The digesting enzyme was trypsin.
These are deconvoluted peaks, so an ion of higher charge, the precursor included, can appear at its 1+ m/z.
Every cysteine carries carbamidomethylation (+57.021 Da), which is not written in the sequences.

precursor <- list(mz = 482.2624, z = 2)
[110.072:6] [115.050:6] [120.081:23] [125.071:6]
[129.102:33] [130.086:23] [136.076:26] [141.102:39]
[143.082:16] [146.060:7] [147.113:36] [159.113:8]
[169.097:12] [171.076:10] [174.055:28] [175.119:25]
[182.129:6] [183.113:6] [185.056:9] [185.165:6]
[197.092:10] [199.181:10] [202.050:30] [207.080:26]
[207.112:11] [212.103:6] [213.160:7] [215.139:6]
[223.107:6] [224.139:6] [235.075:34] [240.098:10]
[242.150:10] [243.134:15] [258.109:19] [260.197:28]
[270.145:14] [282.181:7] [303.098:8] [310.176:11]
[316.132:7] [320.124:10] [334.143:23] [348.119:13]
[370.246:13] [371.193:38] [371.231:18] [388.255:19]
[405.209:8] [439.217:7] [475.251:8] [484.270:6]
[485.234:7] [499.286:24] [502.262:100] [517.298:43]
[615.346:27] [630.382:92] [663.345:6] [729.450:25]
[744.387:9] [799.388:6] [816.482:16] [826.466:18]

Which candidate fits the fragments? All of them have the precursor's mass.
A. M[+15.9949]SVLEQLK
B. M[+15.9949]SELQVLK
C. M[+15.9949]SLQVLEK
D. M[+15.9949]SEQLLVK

A, namely M[+15.9949]SVLEQLK. b and y ions matched to peaks: 9 for A, 5 for B, 4 for C and 4 for D.

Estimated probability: 99%
Annotated peaks:
630.382: y_5
517.298: y_4
371.193: internal LEQ
147.113: y_1
235.075: b_2
129.102: y_1-H2O
260.197: y_2
207.080: a_2
729.450: y_6
499.286: y_4-H2O
130.086: y_1-NH3
334.143: b_3
388.255: y_3
371.231: y_3-NH3
816.482: y_7
270.145: b_3-CH4SO
370.246: y_3-H2O
171.076: b_2-CH4SO
316.132: b_3-H2O